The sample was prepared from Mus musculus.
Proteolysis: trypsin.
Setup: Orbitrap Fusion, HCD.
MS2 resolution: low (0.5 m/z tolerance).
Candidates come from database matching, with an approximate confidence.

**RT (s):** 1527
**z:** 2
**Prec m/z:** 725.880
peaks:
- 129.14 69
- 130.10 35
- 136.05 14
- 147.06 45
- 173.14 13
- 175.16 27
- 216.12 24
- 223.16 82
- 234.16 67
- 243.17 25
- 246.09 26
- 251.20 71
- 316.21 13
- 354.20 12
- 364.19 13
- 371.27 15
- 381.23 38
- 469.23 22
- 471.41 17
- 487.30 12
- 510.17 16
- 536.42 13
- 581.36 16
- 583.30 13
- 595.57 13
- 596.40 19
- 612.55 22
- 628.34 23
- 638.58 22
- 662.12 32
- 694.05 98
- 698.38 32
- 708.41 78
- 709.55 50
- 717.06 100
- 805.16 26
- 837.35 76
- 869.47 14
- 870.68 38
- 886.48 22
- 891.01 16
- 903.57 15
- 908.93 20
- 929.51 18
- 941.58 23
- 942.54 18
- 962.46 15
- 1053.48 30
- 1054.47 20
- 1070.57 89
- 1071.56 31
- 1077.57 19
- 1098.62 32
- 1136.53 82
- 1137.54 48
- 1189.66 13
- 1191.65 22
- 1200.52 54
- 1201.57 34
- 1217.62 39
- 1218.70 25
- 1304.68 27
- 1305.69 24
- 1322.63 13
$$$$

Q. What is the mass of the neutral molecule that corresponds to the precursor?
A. With 1.00728 as the proton mass, (m/z − 1.00728) × 2 = 1449.745 Da.

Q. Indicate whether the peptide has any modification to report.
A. No, none.

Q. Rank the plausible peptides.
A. LEQTRLEAEFSK, probability 99%

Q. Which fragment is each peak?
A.
ion	m/z
y1-H2O	129.14
y1	147.06
y2-H2O	216.12
y2	234.16
b2	243.17
b3-NH3	354.20
y3-NH3	364.19
b3	371.27
y3	381.23
b8++	471.41
y4	510.17
y5	581.36
b5	628.34
p-H2O++	717.06
b8	941.58
b9-NH3	1053.48
b9-NH3 iso1	1054.47
b9	1070.57
b9 iso1	1071.56
a10	1189.66
y10-NH3	1191.65
b10	1217.62
b10 iso1	1218.70
b11	1304.68
b11 iso1	1305.69

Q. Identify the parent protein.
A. Girdin (Ccdc88a, Q5SNZ0), residues 1280 to 1291 (not unique: other genes encoding it, 1).

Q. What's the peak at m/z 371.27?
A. Identity of m/z 371.27: b3 - the first 3 residues (LEQ), charge 1+.

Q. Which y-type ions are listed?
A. y1, y2, y3, y4 and y5.

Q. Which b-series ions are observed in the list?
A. b2, b3, b5, b8, b9, b10 and b11.